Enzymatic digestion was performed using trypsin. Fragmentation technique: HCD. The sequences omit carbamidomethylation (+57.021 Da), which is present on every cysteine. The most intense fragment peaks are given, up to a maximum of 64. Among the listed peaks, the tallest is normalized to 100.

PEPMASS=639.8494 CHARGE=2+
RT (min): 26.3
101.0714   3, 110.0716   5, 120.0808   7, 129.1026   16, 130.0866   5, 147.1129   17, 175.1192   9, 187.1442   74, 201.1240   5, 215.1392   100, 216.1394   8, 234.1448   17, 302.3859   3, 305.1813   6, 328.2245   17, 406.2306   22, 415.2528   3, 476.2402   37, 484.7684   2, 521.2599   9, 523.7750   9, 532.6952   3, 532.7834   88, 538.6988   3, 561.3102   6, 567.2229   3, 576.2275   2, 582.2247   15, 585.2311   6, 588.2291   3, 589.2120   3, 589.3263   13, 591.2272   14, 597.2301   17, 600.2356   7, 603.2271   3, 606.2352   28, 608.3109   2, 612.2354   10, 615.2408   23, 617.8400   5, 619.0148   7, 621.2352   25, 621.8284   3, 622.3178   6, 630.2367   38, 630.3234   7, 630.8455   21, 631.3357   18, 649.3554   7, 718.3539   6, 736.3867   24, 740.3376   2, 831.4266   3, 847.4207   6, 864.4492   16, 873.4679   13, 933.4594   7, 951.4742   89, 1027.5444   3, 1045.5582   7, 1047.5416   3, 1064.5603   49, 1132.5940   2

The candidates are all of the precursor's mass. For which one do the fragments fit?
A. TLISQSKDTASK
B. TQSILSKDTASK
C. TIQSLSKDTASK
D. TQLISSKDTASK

The answer is A.

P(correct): 0.99
Matched peaks:
immonium Q 101.0714
y1-H2O 129.1026
y1-NH3 130.0866
y1 147.1129
a2 187.1442
internal IS 201.1240
b2 215.1392
y2 234.1448
y3 305.1813
b3 328.2245
y4 406.2306
b4 415.2528
y9^2 476.2402
y5 521.2599
y10-H2O^2 523.7750
y10^2 532.7834
y11^2 589.3263
precursor-H2O^2 630.8455
precursor-NH3^2 631.3357
y6 649.3554
y7 736.3867
y8-NH3 847.4207
y8 864.4492
b8 873.4679
y9-H2O 933.4594
y9 951.4742
b10-H2O 1027.5444
b10 1045.5582
y10-NH3 1047.5416
y10 1064.5603
b11 1132.5940